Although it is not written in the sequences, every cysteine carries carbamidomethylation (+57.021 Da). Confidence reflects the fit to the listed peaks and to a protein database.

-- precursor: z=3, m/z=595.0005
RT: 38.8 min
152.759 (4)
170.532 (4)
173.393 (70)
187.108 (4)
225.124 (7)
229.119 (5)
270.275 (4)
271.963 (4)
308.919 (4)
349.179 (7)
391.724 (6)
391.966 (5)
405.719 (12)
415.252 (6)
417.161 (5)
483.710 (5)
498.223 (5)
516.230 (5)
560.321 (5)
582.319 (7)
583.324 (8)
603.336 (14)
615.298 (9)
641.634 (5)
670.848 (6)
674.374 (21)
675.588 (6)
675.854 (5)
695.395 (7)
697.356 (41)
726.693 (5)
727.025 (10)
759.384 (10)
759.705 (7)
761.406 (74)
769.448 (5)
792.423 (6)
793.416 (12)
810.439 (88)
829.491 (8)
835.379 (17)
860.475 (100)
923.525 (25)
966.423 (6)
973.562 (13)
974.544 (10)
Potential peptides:
1. DLKPENLIVSAEEVVK | 90%
Modifications: none
Molecular formula: C79H135N19O27
Calculated monoisotopic mass: 1781.9775 Da
Mass error: +1.2 ppm
Explained intensity: 63%
Bonds covered: 7 of 15
Source protein: non-specific serine/threonine protein kinase (pknB2, A0A0D8FS20)
Protein positions: 136-151
Observed mass: 1781.980 Da
Stretches of unproven order: D1-L2, K3-N6, E12-K16
Peak identities:
- 187.108: int. VS
- 229.119: b2
- 349.179: b6^2+
- 405.719: b7^2+
- 417.161: int. SAEE
- 582.319: b11-17^2+
- 603.336: y5
- 674.374: y6
- 697.356: b6
- 761.406: y7
- 792.423: b7-18
- 793.416: b7-17
- 810.439: b7
- 860.475: y8
- 923.525: b8
- 973.562: y9

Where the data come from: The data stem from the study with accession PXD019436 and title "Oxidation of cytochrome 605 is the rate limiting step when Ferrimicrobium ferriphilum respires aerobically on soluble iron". Species of origin: Ferrimicrobium acidiphilum DSM 19497. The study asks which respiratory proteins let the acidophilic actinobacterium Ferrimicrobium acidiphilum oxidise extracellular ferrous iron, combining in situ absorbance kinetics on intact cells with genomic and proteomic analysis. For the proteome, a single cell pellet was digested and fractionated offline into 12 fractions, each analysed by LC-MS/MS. Protein digestion was performed with trypsin. The instrument was Orbitrap Fusion, and the fragmentation method was HCD.